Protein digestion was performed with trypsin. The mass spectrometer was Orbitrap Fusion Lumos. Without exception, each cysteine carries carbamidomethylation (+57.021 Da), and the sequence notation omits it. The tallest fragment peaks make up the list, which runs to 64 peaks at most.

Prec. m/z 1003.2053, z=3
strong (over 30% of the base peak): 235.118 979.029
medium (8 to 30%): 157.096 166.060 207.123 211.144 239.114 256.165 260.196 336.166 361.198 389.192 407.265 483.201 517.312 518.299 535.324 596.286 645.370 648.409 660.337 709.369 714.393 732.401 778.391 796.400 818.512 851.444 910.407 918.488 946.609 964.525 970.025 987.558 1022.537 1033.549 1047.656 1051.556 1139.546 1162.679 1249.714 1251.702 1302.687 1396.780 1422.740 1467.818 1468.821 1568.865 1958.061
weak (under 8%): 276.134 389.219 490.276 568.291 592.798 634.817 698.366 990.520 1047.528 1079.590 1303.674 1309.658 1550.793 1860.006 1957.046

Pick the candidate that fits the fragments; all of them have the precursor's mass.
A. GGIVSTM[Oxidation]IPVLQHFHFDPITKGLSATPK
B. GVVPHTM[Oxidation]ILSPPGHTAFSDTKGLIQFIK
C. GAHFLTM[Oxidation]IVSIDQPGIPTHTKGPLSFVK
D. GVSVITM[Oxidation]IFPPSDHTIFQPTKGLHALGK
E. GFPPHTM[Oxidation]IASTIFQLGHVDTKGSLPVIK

Answer: B
Matched b and y ion counts: 0 for A, 23 for B, 0 for C, 3 for D and 1 for E.

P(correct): 99%
Explained peaks: {"y2": 260.20, "y3": 407.27, "y4": 535.32, "y5": 648.41, "y7": 818.51, "y8": 946.61, "y9": 1047.66, "y10": 1162.68, "y11": 1249.71, "y12": 1396.78, "y13": 1467.82, "y14": 1568.87, "y17": 1860.01, "y18": 1957.05, "y18++": 979.03, "y19++": 1022.54, "b2": 157.10, "b3": 256.17, "b5": 490.28, "b8": 851.44, "b9": 964.53, "b10": 1051.56, "b13": 1302.69, "y4-H2O": 517.31, "y4-NH3": 518.30, "y18-H2O++": 970.03, "b10-CH4SO": 987.56, "b10-H2O": 1033.55, "b27-NH3++": 1422.74, "internal PH-CO": 207.12, "internal PH": 235.12, "internal HT": 239.11, "internal QF": 276.13, "internal PHT": 336.17, "internal PPGH": 389.19, "internal IQF": 389.22, "internal PHTM[Oxidation]": 483.20, "internal PHTM[Oxidation]I": 596.29, "internal PHTM[Oxidation]IL": 709.37, "y13 iso1": 1468.82, "y18 iso1": 1958.06}